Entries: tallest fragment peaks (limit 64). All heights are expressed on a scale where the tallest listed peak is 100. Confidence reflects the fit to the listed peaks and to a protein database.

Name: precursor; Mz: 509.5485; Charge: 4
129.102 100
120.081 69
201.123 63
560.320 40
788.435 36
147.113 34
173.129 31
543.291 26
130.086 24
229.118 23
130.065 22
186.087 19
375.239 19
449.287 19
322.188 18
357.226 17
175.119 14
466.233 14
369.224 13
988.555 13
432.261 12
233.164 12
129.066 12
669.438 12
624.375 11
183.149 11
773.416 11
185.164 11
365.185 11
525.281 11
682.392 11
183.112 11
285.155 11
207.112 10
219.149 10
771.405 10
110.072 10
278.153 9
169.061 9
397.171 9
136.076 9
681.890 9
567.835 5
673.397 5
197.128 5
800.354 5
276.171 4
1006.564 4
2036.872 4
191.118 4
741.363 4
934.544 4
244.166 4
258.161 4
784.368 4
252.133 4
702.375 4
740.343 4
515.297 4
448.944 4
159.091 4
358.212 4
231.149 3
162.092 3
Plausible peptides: {"KFVGQLDISIARLKTSMK": "99%"}
Calculated monoisotopic mass: 2034.1660 Da
Intensity explained: 69%
Source protein: Collectin-10 (COLEC10, Q9Y6Z7)
Residues: 126-143
Species: Homo sapiens
Observed mass: 2034.165 Da
Marked peaks:
129.102 y1-H2O
120.081 F immonium
201.123 int IS
560.320 b5
788.435 b7
147.113 y1
173.129 int IS-CO
543.291 b5-NH3
130.086 y1-NH3
229.118 int LD
186.087 int GQ
375.239 b3
357.226 b3-H2O
466.233 y4
988.555 b9
432.261 b4
624.375 y11++
365.185 y3
682.392 y12++ iso1
183.112 int IS-H2O
285.155 int VGQ
771.405 b7-NH3
278.153 y2
681.890 y12++
567.835 y10++
673.397 b6
276.171 b2
934.544 y8
258.161 b2-H2O
358.212 b3-NH3

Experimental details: In terms of species, the sample is from Homo sapiens. Digestion was done with trypsin. Fragmentation method: HCD.